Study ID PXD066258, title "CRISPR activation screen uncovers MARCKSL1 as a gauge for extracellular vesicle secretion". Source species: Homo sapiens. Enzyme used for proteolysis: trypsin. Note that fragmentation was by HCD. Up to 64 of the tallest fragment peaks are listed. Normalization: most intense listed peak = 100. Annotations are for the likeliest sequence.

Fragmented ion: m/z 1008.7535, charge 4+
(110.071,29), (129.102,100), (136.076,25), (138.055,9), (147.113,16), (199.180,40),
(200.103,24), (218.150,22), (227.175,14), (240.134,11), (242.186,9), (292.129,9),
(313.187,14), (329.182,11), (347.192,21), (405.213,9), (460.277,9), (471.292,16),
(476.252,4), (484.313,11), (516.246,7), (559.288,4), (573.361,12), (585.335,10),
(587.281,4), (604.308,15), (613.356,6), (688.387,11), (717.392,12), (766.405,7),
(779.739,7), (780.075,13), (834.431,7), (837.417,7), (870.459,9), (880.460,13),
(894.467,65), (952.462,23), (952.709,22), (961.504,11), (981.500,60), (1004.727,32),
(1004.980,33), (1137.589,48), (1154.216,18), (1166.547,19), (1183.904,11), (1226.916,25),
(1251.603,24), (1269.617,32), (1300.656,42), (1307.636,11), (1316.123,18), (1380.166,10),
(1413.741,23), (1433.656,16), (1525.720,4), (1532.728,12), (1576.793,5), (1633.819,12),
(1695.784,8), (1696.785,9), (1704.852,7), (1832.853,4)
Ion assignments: y1 147.113 | y2 218.150 | y3 347.192 | y4 460.277 | y5 573.361 | y6 688.387 | y8 961.504 | y12 1433.656 | y13 1532.728 | y14 1695.784 | y15 1832.853 | b2 227.175 | b4 484.313 | b5 613.356 | b7 870.459 | b12^2+ 766.405 | b20^3+ 779.739 | y1-H2O 129.102 | y3-H2O 329.182 | a2 199.180 | LYQ internal 405.213 | imm. H 110.071 | imm. Y 136.076 | b20^3+ iso1 780.075 | y14 iso1 1696.785
Likeliest peptide: ILKEEQELYQKEGLGVNEVHYVDNQDC[Carbamidomethyl]IDLIEAK
ID confidence: highly likely
Chemical formula: C176H279N45O61S
Theoretical neutral mass: 4030.9834 Da
Mass error: +0.4 ppm
Cleavages seen: 16 of 33
Organism: Homo sapiens
Precursor neutral mass: 4030.985 Da